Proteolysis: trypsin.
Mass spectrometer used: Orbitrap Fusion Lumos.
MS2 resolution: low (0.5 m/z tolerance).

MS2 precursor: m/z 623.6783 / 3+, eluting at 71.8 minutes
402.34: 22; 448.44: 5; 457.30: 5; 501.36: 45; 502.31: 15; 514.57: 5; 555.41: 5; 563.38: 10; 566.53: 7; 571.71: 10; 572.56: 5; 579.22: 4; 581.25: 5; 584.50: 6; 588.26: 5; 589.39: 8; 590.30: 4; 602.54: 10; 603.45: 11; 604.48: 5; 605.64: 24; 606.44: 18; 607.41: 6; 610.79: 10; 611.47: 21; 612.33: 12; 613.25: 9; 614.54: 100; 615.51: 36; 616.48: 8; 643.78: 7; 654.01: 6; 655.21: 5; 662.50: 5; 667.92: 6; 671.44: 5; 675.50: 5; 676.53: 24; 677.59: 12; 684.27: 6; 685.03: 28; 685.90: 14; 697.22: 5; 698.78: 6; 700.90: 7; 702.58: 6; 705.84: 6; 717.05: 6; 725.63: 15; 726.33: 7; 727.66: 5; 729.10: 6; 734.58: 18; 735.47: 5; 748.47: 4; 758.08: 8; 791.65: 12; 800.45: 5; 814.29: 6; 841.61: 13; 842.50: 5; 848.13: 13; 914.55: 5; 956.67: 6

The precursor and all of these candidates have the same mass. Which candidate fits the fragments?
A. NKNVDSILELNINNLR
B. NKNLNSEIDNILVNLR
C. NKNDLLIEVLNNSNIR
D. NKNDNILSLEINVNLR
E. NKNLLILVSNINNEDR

B, NKNLNSEIDNILVNLR. Matched b and y ions: 9 for A, 18 for B, 8 for C, 9 for D and 6 for E.

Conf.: secure, 99%
What each peak is:
  402.34 y(3)
  501.36 y(4)
  614.54 y(5)
  727.66 y(6)
  841.61 y(7)
  956.67 y(8)
  584.50 b(5)
  671.44 b(6)
  800.45 b(7)
  571.71 b(10)²⁺
  685.03 b(12)²⁺
  734.58 b(13)²⁺
  791.65 b(14)²⁺
  848.13 b(15)²⁺
  725.63 b(13)-H2O²⁺
  502.31 y(4) isotope
  615.51 y(5) isotope
  842.50 y(7) isotope